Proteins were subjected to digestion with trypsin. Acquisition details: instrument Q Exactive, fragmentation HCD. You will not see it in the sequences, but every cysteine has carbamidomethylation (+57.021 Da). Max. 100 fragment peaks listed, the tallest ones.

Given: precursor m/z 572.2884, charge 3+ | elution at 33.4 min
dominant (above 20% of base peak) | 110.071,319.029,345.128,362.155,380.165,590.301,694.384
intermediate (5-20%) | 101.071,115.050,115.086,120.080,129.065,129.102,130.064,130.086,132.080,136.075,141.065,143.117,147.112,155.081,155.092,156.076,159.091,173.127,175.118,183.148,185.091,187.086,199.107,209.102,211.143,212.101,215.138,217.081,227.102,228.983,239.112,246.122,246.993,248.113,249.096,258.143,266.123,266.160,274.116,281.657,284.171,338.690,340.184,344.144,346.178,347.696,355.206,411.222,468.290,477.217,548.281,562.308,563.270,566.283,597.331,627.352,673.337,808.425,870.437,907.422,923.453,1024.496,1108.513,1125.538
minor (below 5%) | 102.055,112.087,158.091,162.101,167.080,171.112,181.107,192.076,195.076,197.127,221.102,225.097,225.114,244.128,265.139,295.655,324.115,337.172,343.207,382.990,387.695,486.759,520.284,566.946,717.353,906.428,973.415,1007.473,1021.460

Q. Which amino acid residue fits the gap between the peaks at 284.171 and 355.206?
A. Delta = 71.035; match: alanine (A) (residue mass 71.037).

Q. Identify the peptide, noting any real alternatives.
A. HQNPLTTDNPEIAHK
Probability correct: 99%
Competing matches: none in contention

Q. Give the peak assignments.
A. immonium Q 101.071; immonium E 102.055; immonium H 110.071; y1-H2O 129.102; y1-NH3 130.086; y1 147.112; internal AH-CO 181.107; internal PL-CO 183.148; internal LT-H2O 197.127; internal PE-CO 199.107; internal AH 209.102; internal PL 211.143; internal NP 212.101; internal LT 215.138; internal TD 217.081; internal PE 227.102; b4 2+ 239.112; b2-H2O 248.113; b2-NH3 249.096; b2 266.123; y2-H2O 266.160; y2 284.171; b5 2+ 295.655; b6-H2O 2+ 337.172; y6-H2O 2+ 338.690; internal PEI 340.184; b6 2+ 346.178; y6 2+ 347.696; y3 355.206; b3-H2O 362.155; b3 380.165; b7-H2O 2+ 387.695; internal PEIA 411.222; y4 468.290; b4 477.217; internal PEIAH 548.281; a5 562.308; precursor-H2O 3+ 566.283; b5 590.301; y5 597.331; b6-H2O 673.337; y6 694.384; y7 808.425; y8-NH3 906.428; b8 907.422; y8 923.453; y9-NH3 1007.473; b9 1021.460; y9 1024.496; y10-NH3 1108.513; y10 1125.538

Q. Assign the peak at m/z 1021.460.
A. The identity of the m/z 1021.460 peak is b9: the first 9 residues (HQNPLTTDN), charge 1+.

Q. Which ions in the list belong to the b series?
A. b2, b3, b4, b5, b6, b8 and b9.

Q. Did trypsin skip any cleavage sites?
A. Count: 0.

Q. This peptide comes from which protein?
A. Uncharacterized protein (Bma-gei-15, A0A7I4KIW4), residues 611 to 625.